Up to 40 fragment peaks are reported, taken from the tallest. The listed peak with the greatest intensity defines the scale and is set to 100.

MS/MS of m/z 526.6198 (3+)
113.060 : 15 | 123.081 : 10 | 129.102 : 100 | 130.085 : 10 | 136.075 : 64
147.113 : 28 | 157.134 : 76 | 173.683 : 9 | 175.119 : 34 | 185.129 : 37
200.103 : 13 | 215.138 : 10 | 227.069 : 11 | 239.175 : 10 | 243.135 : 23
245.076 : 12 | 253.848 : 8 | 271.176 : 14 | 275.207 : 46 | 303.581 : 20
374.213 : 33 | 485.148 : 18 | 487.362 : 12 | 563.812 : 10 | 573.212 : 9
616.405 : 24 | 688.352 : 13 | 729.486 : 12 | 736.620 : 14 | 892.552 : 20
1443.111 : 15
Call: LAQDEEYIELVKK
Probability: 99%
Theoretical neutral mass: 1576.8348 Da; Precursor error: +1.7 ppm; Share of listed intensity explained: 70%; Backbone bonds with an ion: 7 of 12; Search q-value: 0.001; Protein match: Transcriptional regulator (PFDSM3638_01090, A0A5C0XMN9); Protein positions: 173-185; Neutral mass: 1576.838 Da; Residues the ladder does not order: L1-A2, Q3-E6, L10-V11
Identified fragments:
113.060 : 15 [?] | 123.081 : 10 [?] | 129.102 : 100 [y1-H2O] | 130.085 : 10 [y1-NH3] | 136.075 : 64 [Imm-Y]
147.113 : 28 [y1] | 157.134 : 76 [a2] | 173.683 : 9 [?] | 175.119 : 34 [?] | 185.129 : 37 [b2]
200.103 : 13 [int AQ] | 215.138 : 10 [int IE-CO] | 227.069 : 11 [int DE-H2O] | 239.175 : 10 [?] | 243.135 : 23 [int IE]
245.076 : 12 [int DE] | 253.848 : 8 [?] | 271.176 : 14 [?] | 275.207 : 46 [y2] | 303.581 : 20 [?]
374.213 : 33 [?] | 485.148 : 18 [?] | 487.362 : 12 [y4] | 563.812 : 10 [?] | 573.212 : 9 [?]
616.405 : 24 [y5] | 688.352 : 13 [y11-H2O(2+)] | 729.486 : 12 [y6] | 736.620 : 14 [?] | 892.552 : 20 [y7]
1443.111 : 15 [?]

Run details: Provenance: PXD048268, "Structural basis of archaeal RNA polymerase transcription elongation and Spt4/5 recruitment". Species of origin: Pyrococcus furiosus. Sample details: strain: HisOnly; material: His-tag affinity eluate from cell lysate; genotype: plasmid expressing 6xHis-tag only; treatment: pulldown bait: His-tag only (control); time: 12 hours growth; medium: half-strength SME with yeast extract, peptone, pyruvate; setting: 95 °C, anaerobic. Digestion: trypsin. Run on Q Exactive HF.